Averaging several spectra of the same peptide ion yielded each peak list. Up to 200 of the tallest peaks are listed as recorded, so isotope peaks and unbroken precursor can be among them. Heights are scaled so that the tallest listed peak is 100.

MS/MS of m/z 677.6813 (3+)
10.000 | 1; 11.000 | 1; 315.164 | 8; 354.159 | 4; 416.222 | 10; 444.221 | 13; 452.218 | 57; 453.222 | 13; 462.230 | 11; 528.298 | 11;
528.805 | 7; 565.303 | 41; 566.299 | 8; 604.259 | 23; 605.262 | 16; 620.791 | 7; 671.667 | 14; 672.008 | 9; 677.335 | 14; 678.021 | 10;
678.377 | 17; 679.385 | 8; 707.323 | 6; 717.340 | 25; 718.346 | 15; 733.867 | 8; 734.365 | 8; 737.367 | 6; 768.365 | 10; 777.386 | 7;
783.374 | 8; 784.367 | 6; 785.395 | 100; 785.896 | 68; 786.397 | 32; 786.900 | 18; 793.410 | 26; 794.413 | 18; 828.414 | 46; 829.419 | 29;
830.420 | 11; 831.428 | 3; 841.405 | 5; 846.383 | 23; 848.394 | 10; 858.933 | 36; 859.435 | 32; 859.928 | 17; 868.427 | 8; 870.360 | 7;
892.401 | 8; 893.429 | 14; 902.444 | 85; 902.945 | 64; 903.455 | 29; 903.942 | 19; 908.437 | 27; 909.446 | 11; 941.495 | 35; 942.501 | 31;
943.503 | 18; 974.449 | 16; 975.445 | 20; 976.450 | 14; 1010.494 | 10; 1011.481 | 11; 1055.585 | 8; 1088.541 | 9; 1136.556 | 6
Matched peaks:
b4 315.164
b5-18 444.221
y4 452.218
y4 isotope 453.222
b5 462.230
y5 565.303
y5 isotope 566.299
precursor-18^3+ 671.667
precursor-18^3+ isotope 672.008
b14^2+ 733.867
b14^2+ isotope 734.365
b8 783.374
b8 isotope 784.367
y14^2+ 785.395
y14^2+ isotope 785.896
y14^2+ 2nd isotope 786.397
y14^2+ 3rd isotope 786.900
y7 793.410
y7 isotope 794.413
y15^2+ 858.933
y15^2+ isotope 859.435
y15^2+ 2nd isotope 859.928
y16^2+ 902.444
y16^2+ isotope 902.945
y16^2+ 2nd isotope 903.455
y16^2+ 3rd isotope 903.942
y8 908.437
y8 isotope 909.446
b10 1010.494
b10 isotope 1011.481
Matches:
1. GGLSFPSHLNIDDLLYGGR, 99%
Modifications: none | Monoisotopic mass: 2030.0221 Da | Matched intensity: 61%

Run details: The origin of the sample is Zea mays. Peptide fragmentation: CID.